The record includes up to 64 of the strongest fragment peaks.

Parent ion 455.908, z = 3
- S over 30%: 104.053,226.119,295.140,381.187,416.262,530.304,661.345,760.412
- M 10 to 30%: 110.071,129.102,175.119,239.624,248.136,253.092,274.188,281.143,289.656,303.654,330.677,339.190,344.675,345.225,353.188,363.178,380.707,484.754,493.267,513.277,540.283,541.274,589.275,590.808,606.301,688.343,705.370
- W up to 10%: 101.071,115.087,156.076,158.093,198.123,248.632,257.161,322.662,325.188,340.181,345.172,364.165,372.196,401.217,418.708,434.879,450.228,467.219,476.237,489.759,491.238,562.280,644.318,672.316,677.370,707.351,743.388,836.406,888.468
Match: KDHPQVMNAAVR
Confidence in the match: very high
Molecular formula: C57H96N20O17S | Calculated mass: 1364.6983 Da | Bond coverage: 9 of 11 | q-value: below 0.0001 | Observed mass: 1364.702 Da
Marked peaks:
- imm(Q), 101.07
- imm(M), 104.05
- imm(H), 110.07
- y1-NH3, 158.09
- y1, 175.12
- b2-H2O, 226.12
- b4++, 239.62
- internal-DH, 253.09
- y2-NH3, 257.16
- y2, 274.19
- b5-NH3++, 295.14
- b5++, 303.65
- y6-NH3++, 322.66
- internal-PQV, 325.19
- b6-NH3++, 344.68
- y3, 345.23
- b6++, 353.19
- b3-H2O, 363.18
- b3-NH3, 364.17
- y7-NH3++, 372.20
- y7++, 380.71
- b3, 381.19
- y4, 416.26
- b7++, 418.71
- prec-NH3+++, 450.23
- b8-NH3++, 467.22
- y9-NH3++, 484.75
- y9++, 493.27
- y5-NH3, 513.28
- y5, 530.30
- b5-NH3, 589.28
- b5, 606.30
- y6-NH3, 644.32
- y6, 661.35
- a6, 677.37
- b6-NH3, 688.34
- b6, 705.37
- y7-NH3, 743.39
- y7, 760.41
- b7, 836.41
- y8, 888.47

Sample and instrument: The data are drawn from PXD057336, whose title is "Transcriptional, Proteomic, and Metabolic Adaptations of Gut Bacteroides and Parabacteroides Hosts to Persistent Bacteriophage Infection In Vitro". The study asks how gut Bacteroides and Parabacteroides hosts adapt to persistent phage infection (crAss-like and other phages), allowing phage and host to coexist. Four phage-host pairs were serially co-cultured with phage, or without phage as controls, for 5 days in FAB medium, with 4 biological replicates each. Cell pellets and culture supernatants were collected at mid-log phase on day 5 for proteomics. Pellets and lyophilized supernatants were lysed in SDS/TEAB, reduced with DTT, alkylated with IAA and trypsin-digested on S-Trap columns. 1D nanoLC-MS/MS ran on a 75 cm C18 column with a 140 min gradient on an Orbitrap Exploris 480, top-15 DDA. Proteolytic enzyme: trypsin. Instrument: Orbitrap Exploris 480 (fragmentation by HCD).